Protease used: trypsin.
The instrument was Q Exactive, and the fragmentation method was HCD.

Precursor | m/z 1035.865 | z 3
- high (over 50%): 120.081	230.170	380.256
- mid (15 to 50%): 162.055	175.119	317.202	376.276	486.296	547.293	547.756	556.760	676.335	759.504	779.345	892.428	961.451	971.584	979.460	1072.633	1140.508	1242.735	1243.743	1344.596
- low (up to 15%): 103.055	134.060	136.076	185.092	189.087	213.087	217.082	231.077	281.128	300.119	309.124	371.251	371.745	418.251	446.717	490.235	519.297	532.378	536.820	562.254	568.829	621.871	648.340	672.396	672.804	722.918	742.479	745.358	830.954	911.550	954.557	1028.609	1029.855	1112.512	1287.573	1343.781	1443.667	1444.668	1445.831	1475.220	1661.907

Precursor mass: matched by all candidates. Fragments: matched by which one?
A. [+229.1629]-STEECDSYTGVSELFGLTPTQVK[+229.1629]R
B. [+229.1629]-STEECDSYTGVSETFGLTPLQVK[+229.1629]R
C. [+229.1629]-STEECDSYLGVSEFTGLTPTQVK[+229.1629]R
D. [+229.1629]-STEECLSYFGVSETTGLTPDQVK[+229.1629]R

Candidate D.

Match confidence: 99%
Fragment matches:
120.081 → imm. F
136.076 → imm. Y
175.119 → y1
185.092 → int. PD-CO
189.087 → int. SE-CO
213.087 → int. PD
217.082 → int. SE
230.170 → tag ion
317.202 → b1
371.745 → y4-NH3(2+)
380.256 → y4(2+)
418.251 → b2
486.296 → y6(2+)
519.297 → a3
532.378 → y2
536.820 → y7(2+)
547.293 → b3
621.871 → y9(2+)
648.340 → a4
672.396 → y10(2+)
676.335 → b4
722.918 → y11(2+)
742.479 → y4-NH3
759.504 → y4
779.345 → b5
830.954 → y13(2+)
892.428 → b6
954.557 → y6-NH3
961.451 → b7-H2O
971.584 → y6
979.460 → b7
1029.855 → parent-H2O(3+)
1072.633 → y7
1242.735 → y9
1243.743 → y9 isotope
1343.781 → y10